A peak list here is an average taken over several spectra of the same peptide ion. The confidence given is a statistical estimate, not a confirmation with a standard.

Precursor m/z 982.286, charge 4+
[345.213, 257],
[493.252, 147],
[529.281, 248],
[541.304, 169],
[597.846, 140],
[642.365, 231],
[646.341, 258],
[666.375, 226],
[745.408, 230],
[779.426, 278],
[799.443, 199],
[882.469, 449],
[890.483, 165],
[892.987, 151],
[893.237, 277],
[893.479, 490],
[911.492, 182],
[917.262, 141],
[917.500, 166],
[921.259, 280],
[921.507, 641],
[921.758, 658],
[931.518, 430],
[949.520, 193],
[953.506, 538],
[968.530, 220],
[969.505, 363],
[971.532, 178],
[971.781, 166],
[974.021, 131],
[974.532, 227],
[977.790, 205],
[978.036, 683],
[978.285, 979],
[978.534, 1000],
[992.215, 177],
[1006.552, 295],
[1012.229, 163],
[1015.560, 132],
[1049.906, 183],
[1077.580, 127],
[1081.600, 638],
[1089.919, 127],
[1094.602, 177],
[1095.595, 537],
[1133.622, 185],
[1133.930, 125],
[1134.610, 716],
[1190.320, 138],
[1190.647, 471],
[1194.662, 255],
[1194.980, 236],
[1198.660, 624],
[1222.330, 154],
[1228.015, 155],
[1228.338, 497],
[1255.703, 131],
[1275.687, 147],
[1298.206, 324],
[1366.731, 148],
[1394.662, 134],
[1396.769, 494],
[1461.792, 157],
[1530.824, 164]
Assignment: MIIGNIHNLQPWLPQELRQAIEHIKAHVTAETPK 99%
Formula: C177H285N51O48S
Monoisotopic mass: 3925.1149 Da
Share of listed intensity explained: 79%
Bonds covered: 19 of 33
Protein match: Toxin-antitoxin biofilm protein TabA (tabA, P0AF96)
Protein's organism: Escherichia coli
Order taken from the database: G4-N5, N8-L9, P11-L13, P14-R18, Q19-E22, T29-E31, P33-K34
What each peak is: 345.21 is y3, 646.34 is y6, 745.41 is y7, 882.47 is y8, 953.51 is y9, 1081.60 is y10, 541.30 is y10²⁺, 597.85 is y11²⁺, 666.38 is y12²⁺, 1198.66 is y21²⁺, 799.44 is y21³⁺, 1396.77 is y24²⁺, 931.52 is y24³⁺, 1049.91 is y27³⁺, 1095.60 is y28³⁺, 1190.32 is y31³⁺, 892.99 is y31⁴⁺, 1228.02 is y32³⁺, 921.26 is y32⁴⁺, 949.52 is y33⁴⁺, 529.28 is b5, 642.37 is b6, 779.43 is b7, 1006.55 is b9, 1134.61 is b10, 1530.82 is b13, 1077.58 is b18²⁺, 1298.21 is b22²⁺, 1366.73 is b23²⁺, 911.49 is b23³⁺, 1015.56 is b26³⁺, 1228.34 is b32³⁺, 977.79 is prec-H2O⁴⁺, 978.04 is prec-NH3⁴⁺, 493.25 is internal HNLQ, 893.24 is y31⁴⁺ iso1, 893.48 is y31⁴⁺ iso2, 921.51 is y32⁴⁺ iso1, 921.76 is y32⁴⁺ iso2, 978.29 is prec-NH3⁴⁺ iso1, 978.53 is prec-NH3⁴⁺ iso2, 1190.65 is y31³⁺ iso1

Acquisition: The biological source of the sample is Escherichia coli. Fragmentation was done with HCD.